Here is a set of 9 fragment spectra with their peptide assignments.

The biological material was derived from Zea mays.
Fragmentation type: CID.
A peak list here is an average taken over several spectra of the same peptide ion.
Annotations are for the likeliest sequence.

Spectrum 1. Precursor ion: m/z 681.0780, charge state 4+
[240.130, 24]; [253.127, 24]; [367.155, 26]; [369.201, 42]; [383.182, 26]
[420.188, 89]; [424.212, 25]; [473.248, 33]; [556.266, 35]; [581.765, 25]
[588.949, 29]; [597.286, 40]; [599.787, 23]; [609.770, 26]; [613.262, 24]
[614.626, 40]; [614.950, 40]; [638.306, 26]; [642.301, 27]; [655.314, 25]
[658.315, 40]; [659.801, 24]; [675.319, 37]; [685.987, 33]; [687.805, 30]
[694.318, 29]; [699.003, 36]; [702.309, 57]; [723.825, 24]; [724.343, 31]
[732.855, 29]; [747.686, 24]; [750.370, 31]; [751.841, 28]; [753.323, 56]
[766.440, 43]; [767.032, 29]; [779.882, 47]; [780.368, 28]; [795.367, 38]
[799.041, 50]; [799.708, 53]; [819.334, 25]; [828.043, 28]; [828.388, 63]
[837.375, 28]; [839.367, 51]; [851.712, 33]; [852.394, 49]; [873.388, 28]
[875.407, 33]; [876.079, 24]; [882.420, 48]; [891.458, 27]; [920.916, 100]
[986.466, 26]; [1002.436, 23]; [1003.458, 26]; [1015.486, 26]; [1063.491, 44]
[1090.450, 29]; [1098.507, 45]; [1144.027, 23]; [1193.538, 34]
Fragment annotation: 240.130 (b3) | 253.127 (y2) | 420.188 (y7++) | 424.212 (b5) | 613.262 (y5-H2O) | 694.318 (b15-H2O++) | 702.309 (y6) | 751.841 (b16-NH3++) | 753.323 (b8) | 799.041 (y22+++) | 828.043 (y23+++) | 828.388 (y23+++ iso1) | 839.367 (y7) | 851.712 (y24+++) | 875.407 (y25+++) | 920.916 (y17++) | 1002.436 (y8)
Best hit: PAASPEAEKPADIAGNISYHAQYSPH [strong]
Molecular formula: C120H177N33O40
Explained intensity: 33%

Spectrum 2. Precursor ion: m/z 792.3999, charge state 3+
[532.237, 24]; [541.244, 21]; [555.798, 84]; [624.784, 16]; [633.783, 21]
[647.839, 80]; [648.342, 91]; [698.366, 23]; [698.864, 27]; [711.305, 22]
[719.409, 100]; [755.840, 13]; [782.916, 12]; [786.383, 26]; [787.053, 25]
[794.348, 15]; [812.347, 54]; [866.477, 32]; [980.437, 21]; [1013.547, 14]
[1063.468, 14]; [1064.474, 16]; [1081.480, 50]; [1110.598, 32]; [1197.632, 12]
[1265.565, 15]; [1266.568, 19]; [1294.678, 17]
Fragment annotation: 532.237 (b10-H2O++) | 541.244 (b10++) | 555.798 (y10++) | 647.839 (y12++) | 648.342 (y12++ iso1) | 698.366 (y13++) | 698.864 (y13++ iso1) | 711.305 (b6) | 719.409 (y7) | 786.383 (parent-H2O+++) | 794.348 (b7-H2O) | 812.347 (b7) | 866.477 (y8) | 980.437 (b9) | 1013.547 (y9) | 1063.468 (b10-H2O) | 1064.474 (b10-H2O iso1) | 1081.480 (b10) | 1110.598 (y10) | 1197.632 (y11) | 1265.565 (b12) | 1266.568 (b12 iso1) | 1294.678 (y12)
Best hit: MEEAHLTPATPSPFFPLAGPHK [strong]
Molecular formula: C110H163N27O30S
Explained intensity: 90%

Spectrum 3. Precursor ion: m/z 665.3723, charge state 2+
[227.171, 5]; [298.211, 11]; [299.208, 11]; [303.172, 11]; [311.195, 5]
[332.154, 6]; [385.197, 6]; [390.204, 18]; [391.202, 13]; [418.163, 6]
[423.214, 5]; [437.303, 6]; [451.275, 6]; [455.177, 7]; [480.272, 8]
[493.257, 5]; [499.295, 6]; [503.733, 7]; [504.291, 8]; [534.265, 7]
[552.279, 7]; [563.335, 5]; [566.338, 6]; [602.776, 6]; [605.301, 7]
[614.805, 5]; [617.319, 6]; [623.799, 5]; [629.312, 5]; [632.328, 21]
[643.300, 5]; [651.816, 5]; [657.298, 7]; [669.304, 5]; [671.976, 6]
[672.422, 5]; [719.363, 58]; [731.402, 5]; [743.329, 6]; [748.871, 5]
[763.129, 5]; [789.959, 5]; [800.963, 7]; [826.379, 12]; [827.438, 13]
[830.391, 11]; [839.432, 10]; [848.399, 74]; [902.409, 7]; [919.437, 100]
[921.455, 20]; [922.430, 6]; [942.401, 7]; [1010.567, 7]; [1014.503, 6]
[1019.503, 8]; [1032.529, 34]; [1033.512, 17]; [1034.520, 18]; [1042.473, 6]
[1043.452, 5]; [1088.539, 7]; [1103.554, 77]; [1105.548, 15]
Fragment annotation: 227.171 (b2) | 298.211 (b3) | 303.172 (y3) | 385.197 (internal ALAE) | 390.204 (y4) | 552.279 (y11++) | 632.328 (y6) | 719.363 (y7) | 827.438 (b8) | 830.391 (y8-H2O) | 848.399 (y8) | 902.409 (y9-NH3) | 919.437 (y9) | 1014.503 (y10-H2O) | 1032.529 (y10) | 1103.554 (y11)
Best hit: LLALAESELSAGR [very strong]
Molecular formula: C57H100N16O20
Explained intensity: 56%

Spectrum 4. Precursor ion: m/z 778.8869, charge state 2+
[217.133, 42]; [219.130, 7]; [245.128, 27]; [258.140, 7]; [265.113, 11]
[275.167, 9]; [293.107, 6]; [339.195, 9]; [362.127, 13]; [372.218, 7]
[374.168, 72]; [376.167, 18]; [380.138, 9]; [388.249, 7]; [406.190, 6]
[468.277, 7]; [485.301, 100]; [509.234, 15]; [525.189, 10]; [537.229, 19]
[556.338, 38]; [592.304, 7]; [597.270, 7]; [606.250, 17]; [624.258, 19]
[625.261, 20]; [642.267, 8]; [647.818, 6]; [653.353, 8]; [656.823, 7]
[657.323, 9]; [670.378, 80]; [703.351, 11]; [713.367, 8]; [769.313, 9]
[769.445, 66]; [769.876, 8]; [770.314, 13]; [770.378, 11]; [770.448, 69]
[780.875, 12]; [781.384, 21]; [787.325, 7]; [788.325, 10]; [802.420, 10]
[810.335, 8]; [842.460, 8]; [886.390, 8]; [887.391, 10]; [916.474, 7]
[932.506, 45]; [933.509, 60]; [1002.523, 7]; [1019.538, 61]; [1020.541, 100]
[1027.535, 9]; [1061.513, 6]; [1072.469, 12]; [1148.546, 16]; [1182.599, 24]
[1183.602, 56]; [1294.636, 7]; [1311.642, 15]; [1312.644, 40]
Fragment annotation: 217.133 (a2) | 245.128 (b2) | 258.140 (y2-NH3) | 265.113 (internal EY-CO) | 275.167 (y2) | 293.107 (internal EY) | 339.195 (internal PLQ) | 362.127 (internal EYS-H2O) | 374.168 (b3) | 380.138 (internal EYS) | 388.249 (y3) | 406.190 (internal IEY) | 468.277 (y4-NH3) | 485.301 (y4) | 509.234 (a4) | 537.229 (b4) | 556.338 (y5) | 592.304 (y10++) | 606.250 (b5-H2O) | 624.258 (b5) | 647.818 (y11-H2O++) | 656.823 (y11++) | 657.323 (y11++ iso1) | 713.367 (y12++) | 769.313 (b6-H2O) | 769.876 (parent-H2O++) | 770.378 (parent-NH3++) | 770.448 (y7) | 787.325 (b6) | 886.390 (b7) | 916.474 (y8-NH3) | 933.509 (y8) | 1002.523 (y9-H2O) | 1020.541 (y9) | 1072.469 (b9) | 1183.602 (y10) | 1294.636 (y11-H2O) | 1312.644 (y11)
Best hit: MIEYSYVN[Deamidated]APLQK [very strong]
Molecular formula: C71H109N15O22S
Explained intensity: 63%

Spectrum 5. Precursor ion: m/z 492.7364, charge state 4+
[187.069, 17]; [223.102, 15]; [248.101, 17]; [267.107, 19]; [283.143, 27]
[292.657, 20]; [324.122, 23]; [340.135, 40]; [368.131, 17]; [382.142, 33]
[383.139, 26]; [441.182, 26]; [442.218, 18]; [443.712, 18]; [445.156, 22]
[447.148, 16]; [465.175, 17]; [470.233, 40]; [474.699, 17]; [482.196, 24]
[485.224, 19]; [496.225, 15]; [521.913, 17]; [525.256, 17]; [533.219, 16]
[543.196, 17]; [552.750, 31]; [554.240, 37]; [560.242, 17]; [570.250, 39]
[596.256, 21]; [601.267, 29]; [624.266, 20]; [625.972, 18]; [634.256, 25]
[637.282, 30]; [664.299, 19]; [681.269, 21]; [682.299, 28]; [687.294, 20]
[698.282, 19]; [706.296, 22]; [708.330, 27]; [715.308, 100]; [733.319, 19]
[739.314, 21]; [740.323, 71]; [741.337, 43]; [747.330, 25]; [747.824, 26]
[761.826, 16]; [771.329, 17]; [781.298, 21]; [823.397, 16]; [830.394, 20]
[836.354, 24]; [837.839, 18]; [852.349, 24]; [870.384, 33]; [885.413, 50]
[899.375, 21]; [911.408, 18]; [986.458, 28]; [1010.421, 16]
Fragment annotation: 324.122 (internal HAD) | 340.135 (internal MHA) | 383.139 (internal NMH) | 470.233 (y4) | 482.196 (internal QESH) | 485.224 (y9-NH3++) | 496.225 (internal INMH) | 601.267 (y5) | 664.299 (b6-H2O) | 682.299 (b6) | 698.282 (y6-NH3) | 715.308 (y6) | 747.330 (y14-NH3++) | 747.824 (y14-NH3++ iso1) | 885.413 (y8) | 911.408 (b8) | 986.458 (y9)
Best hit: LQESHSTQATGINMHADK [strong]
Molecular formula: C80H130N26O30S
Explained intensity: 33%

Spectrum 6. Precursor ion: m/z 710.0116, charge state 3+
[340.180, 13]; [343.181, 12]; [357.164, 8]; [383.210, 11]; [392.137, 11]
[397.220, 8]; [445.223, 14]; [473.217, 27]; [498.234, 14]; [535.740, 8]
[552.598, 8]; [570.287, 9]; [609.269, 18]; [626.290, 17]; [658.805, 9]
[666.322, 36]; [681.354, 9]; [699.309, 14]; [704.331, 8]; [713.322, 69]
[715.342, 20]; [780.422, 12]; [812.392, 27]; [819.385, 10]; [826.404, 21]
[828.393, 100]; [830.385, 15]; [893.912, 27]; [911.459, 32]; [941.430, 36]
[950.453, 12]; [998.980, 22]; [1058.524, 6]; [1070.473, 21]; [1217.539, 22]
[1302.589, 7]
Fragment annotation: 340.180 (internal PEL) | 357.164 (y6++) | 383.210 (y3) | 392.137 (internal FED) | 445.223 (a4) | 473.217 (b4) | 498.234 (y4) | 535.740 (y9++) | 609.269 (y10++) | 626.290 (y5) | 658.805 (y11++) | 666.322 (y17+++) | 681.354 (internal PLMPEL) | 699.309 (b6) | 704.331 (parent-NH3+++) | 713.322 (y6) | 715.342 (y12++) | 812.392 (b7) | 819.385 (y14-H2O++) | 826.404 (y7) | 828.393 (y14++) | 893.912 (y15++) | 911.459 (b8) | 941.430 (y8) | 950.453 (y16++) | 998.980 (y17++) | 1058.524 (b9) | 1070.473 (y9) | 1217.539 (y10) | 1302.589 (b11)
Best hit: MPLMPELVFEDISQDHAR [very strong]
Molecular formula: C93H146N24O29S2
Explained intensity: 91%

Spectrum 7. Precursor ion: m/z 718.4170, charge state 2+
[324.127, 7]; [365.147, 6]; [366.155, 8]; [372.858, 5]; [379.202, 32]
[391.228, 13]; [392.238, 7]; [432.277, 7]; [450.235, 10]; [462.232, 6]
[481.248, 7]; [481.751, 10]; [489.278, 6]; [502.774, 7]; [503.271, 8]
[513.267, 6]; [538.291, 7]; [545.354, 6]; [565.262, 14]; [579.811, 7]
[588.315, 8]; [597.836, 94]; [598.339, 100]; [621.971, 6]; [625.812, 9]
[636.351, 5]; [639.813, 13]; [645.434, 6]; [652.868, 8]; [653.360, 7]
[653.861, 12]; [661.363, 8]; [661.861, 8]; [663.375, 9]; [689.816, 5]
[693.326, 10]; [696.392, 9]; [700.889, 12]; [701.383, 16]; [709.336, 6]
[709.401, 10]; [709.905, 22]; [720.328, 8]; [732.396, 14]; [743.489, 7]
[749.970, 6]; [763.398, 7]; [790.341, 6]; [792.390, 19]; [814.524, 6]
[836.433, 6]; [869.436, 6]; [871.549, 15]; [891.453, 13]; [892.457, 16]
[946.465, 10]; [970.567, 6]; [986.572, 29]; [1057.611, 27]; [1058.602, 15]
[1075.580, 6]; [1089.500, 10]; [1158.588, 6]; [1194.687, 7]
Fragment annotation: 324.127 (internal HAN[Deamidated]) | 379.202 (b3) | 432.277 (y4) | 450.235 (b4) | 502.774 (b10++) | 503.271 (b10++ iso1) | 538.291 (b11++) | 545.354 (y5) | 565.262 (b5) | 579.811 (b12-H2O++) | 597.836 (y12++) | 598.339 (y12++ iso1) | 636.351 (b13-H2O++) | 652.868 (y13-H2O++) | 653.360 (y13-NH3++) | 661.861 (y13++) | 693.326 (b7) | 709.401 (parent-H2O++) | 709.905 (parent-NH3++) | 743.489 (y7) | 792.390 (b8) | 814.524 (y8) | 871.549 (y9) | 891.453 (b9) | 986.572 (y10) | 1057.611 (y11) | 1058.602 (y11 iso1) | 1075.580 (b11) | 1158.588 (b12-H2O) | 1194.687 (y12)
Best hit: LQHAN[Deamidated]GAVVLATIK [very strong]
Molecular formula: C64H110N18O19
Explained intensity: 64%

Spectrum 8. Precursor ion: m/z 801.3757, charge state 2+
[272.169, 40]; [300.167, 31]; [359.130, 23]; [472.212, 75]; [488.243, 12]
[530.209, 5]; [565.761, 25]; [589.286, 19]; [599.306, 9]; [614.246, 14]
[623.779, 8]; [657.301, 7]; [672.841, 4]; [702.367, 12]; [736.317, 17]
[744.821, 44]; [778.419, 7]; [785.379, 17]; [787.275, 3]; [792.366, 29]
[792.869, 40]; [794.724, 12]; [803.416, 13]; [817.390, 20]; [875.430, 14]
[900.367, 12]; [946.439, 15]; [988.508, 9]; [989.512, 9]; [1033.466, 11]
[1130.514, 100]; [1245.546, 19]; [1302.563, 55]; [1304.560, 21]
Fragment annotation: 272.169 (y2) | 300.167 (b2) | 359.130 (internal WGD) | 472.212 (b4) | 488.243 (y4) | 565.761 (y10++) | 589.286 (y5) | 702.367 (y6) | 736.317 (y13-NH3++) | 744.821 (y13++) | 792.366 (parent-H2O++) | 792.869 (parent-H2O++ iso1) | 817.390 (y7) | 900.367 (b8) | 946.439 (y8) | 1033.466 (y9) | 1130.514 (y10) | 1245.546 (y11) | 1302.563 (y12)
Best hit: LWGDPSEDLTSEPR [very strong]
Molecular formula: C69H104N18O26
Explained intensity: 80%

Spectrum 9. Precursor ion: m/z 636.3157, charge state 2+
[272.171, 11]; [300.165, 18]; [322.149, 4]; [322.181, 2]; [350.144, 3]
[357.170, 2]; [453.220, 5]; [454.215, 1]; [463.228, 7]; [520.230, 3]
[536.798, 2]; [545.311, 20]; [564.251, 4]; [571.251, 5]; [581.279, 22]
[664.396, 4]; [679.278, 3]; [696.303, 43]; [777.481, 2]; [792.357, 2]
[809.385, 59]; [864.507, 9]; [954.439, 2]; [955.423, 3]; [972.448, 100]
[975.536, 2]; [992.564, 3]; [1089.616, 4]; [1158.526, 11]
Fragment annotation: 272.171 (a2) | 300.165 (b2) | 322.149 (internal WY-CO) | 322.181 (y2) | 350.144 (internal WY) | 357.170 (internal LDQ) | 453.220 (y3) | 463.228 (b3) | 520.230 (internal YLDQ) | 564.251 (y4-NH3) | 571.251 (y8-NH3++) | 581.279 (y4) | 679.278 (y5-NH3) | 696.303 (y5) | 792.357 (y6-NH3) | 809.385 (y6) | 954.439 (y7-H2O) | 955.423 (y7-NH3) | 972.448 (y7) | 1158.526 (y8)
Best hit: LWYLDQMFR [very strong]
Molecular formula: C61H86N14O14S
Explained intensity: 87%